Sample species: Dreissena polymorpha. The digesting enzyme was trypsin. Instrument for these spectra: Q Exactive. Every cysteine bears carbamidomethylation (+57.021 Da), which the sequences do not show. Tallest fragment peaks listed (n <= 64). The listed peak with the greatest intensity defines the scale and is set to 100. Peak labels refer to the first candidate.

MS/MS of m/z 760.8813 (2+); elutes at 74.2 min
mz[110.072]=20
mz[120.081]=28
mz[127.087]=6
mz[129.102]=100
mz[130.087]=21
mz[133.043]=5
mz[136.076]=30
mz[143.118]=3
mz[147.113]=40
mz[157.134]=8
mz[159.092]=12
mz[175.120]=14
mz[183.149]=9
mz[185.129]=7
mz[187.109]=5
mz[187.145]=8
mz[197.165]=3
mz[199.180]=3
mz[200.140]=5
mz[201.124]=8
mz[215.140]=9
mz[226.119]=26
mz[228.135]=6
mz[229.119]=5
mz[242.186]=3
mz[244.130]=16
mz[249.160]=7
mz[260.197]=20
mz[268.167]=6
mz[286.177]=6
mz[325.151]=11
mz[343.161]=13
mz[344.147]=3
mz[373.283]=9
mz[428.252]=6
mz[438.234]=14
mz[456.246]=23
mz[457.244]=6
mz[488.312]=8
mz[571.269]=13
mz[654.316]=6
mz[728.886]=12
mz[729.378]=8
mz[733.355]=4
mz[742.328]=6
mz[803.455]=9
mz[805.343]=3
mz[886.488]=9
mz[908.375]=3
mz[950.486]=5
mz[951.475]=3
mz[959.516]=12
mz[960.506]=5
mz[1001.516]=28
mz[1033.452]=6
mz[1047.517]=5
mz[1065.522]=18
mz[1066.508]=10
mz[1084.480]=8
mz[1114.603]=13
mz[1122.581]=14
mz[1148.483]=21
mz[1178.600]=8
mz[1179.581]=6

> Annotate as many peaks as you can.
y1 +K 147.113
y2 +I 260.197
y3 +I 373.283
y4 +D 488.312
y7 +SLD 803.455
y8 +M(ox) 950.486
y9 +D 1065.522
y10 +I 1178.600
b3 +(ac)-GDK 343.161
b4 +I 456.246
b5 +D 571.269
b7 +M(ox)S 805.343
b9 +LD 1033.452
b10 +D 1148.483
y1-H2O 129.102
y1-NH3 130.087
y2-H2O 242.186
y8-CH4SO 886.488
y9-CH4SO 1001.516
y9-H2O 1047.517
y10-CH4SO 1114.603
b3-H2O 325.151
b4-H2O 438.234
b10-CH4SO 1084.480
a4 428.252
prec-CH4SO(2+) 728.886
internal LDD 344.147

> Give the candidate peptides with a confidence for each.
1. (ac)-GDKIDM(ox)SLDDIIK	high, 99%

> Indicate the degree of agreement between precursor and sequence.
Computed m/z 760.8793, giving +2.7 ppm error.

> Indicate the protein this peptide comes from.
Uncharacterized protein (DPMN_034340, A0A9D4M7Q1), residues 2 to 14.